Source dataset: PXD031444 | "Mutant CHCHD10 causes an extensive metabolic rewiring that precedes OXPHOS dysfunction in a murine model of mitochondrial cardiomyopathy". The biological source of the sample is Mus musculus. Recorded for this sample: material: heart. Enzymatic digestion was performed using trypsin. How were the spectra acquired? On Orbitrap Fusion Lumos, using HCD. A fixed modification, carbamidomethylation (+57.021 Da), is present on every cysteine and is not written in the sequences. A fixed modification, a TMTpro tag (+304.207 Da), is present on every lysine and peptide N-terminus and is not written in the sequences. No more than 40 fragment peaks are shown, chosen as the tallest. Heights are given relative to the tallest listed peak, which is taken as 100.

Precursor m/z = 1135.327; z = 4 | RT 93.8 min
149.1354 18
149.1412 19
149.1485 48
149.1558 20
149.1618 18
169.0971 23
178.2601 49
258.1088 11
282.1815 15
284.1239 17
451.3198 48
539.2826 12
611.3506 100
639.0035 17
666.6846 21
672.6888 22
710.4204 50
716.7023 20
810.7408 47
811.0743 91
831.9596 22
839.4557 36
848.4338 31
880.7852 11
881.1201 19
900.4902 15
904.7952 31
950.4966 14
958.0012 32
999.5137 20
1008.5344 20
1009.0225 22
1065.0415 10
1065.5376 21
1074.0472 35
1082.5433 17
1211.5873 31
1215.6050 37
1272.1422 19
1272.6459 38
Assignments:
451.32,y1 +K
611.35,y2 +C
710.42,y3 +V
839.46,y4 +E
1082.54,y6 +DQ
1211.59,y7 +E
831.96,b9^2
900.49,b10^2 +H
958.00,b11^2 +D
639.00,b11^3
1008.53,b12^2 +T
672.69,b12^3
1074.05,b13^2 +M
1215.61,b16^2 +PAD
810.74,b16^3
1272.14,b17^2 +L
848.43,b17^3
880.79,b18^3 +P
950.50,y5-NH3
999.51,b12-H2O^2
1065.04,b13-H2O^2
169.10,int(PA)
258.11,int(QE)
282.18,int(LPA)
284.12,int(PAD)
539.28,int(PAIAAD)
811.07,b16^3 M+1
881.12,b18^3 M+1
1065.54,b13-H2O^2 M+1
1272.65,b17^2 M+1
Putative IDs:
* KAHCLSEVEHDTMPADLPAIAADFVEDQEVCK, probability 0.90
Molecular formula: C178[13C]21H316N44[15N]6O63S3; Matched intensity: 77%; Bond coverage: 14 of 31; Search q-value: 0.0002; Neutral mass: 4537.279 Da; Order not shown by the fragments: K1-E9, P14-D16, A19-V25, D27-Q28